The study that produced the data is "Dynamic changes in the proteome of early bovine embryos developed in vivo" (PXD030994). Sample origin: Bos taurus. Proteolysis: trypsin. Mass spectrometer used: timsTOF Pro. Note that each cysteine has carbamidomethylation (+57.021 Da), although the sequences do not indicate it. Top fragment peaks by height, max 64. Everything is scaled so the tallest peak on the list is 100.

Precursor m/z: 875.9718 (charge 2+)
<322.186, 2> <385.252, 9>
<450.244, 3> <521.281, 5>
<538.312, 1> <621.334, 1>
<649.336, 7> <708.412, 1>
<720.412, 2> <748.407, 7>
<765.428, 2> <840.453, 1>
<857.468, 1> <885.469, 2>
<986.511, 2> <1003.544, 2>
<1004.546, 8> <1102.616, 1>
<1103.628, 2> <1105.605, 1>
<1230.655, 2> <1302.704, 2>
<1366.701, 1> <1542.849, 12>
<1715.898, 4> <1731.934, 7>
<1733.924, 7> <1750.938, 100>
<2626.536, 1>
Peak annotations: y3 +PLR at 385.252; y6 +SHV at 708.412; y7 +G at 765.428; y9 +HT at 1003.544; y10 +V at 1102.616; y11 +Q at 1230.655; y14 +LQA at 1542.849; y15²⁺ +H at 840.453; b3 +AHL at 322.186; b4 +Q at 450.244; b5 +A at 521.281; b6 +Q at 649.336; b7 +V at 748.407; b8 +H at 885.469; b9 +T at 986.511; b13 at 1366.701; a7 at 720.412; a8 at 857.468; parent at 1750.938; y10 isotope at 1103.628
Suggested sequence: AHLQAQVHTGSHVPLR (prob. 99%)
Modified residues: none; Mass error: -5.5 ppm; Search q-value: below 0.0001; From protein: Zona pellucida sperm-binding protein 3 (ZP3, P48830); Observed mass: 1749.929 Da; Order not fixed by the main ion series: S11-V13, P14-R16